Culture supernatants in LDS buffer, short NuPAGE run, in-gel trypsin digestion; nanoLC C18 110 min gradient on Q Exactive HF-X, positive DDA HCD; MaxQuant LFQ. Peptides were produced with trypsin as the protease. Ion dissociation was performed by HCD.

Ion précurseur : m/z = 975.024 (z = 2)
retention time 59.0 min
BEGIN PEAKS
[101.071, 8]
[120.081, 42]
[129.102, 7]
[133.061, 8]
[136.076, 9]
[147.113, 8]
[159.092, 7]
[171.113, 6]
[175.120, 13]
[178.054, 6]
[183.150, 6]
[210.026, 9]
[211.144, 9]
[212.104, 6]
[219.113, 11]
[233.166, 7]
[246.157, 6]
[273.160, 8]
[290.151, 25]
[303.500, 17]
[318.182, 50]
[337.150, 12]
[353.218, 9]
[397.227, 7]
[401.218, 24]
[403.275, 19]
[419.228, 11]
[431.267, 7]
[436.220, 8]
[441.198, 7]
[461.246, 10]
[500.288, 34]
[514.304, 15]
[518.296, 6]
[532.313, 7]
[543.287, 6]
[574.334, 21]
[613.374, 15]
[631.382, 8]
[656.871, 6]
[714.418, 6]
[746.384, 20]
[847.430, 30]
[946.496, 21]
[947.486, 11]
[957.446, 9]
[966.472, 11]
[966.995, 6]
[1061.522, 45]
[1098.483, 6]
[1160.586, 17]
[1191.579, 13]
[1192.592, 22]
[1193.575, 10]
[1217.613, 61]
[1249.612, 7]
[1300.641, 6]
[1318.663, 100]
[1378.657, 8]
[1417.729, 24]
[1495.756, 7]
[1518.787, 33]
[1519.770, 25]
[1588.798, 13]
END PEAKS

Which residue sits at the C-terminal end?
R, arginine.

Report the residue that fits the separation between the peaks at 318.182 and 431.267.
The residue matching the gap of 113.085 is leucine or isoleucine (L/I), residue mass 113.084.

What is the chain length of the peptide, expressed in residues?
Residues: 19.

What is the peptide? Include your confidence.
- IGFITVTGVDVTGDLSQAR: 0.99

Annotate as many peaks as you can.
175.120  y1
246.157  y2
461.246  y4
574.334  y5
746.384  y7
847.430  y8
946.496  y9
1061.522  y10
1160.586  y11
1217.613  y12
1318.663  y13
1417.729  y14
1518.787  y15
171.113  b2
318.182  b3
431.267  b4
532.313  b5
631.382  b6
1300.641  y13-H2O
514.304  b5-H2O
613.374  b6-H2O
714.418  b7-H2O
403.275  a4
419.228  int. GFIT
101.071  Imm-Q
120.081  Imm-F

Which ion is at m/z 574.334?
m/z 574.334 is labelled y5, which refers to the last 5 residues (LSQAR), charge 1+.

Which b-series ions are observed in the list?
b2, b3, b4, b5 and b6.

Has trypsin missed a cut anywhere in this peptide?
Missed sites: 0.